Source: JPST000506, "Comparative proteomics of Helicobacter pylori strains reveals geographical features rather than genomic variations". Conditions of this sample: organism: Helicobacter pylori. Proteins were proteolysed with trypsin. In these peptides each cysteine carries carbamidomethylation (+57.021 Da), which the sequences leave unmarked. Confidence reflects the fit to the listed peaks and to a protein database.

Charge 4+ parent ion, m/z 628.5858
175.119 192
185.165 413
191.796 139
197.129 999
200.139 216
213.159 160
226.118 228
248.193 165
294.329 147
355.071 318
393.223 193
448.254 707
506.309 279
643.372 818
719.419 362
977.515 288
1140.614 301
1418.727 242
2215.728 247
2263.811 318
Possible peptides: {"VPVIYEENHLLPM[Oxidation]GFIHLAFR": "probable, 90%"}
Modified residues: oxidation on M13 | Formula: C119H179N29O29S | Calculated mass: 2510.3144 Da | Error: -0.1 ppm | Protein: Non-peptidase homolog YmxG (ymxG, O25371) | Residues: 31-51 | Precursor neutral mass: 2510.314 Da | Order not fixed by the main ion series: V1-P2, V3-I16, A19-F20
Ion assignments: 175.119 = y1, 197.129 = b2, 393.223 = y3, 506.309 = y4, 643.372 = y5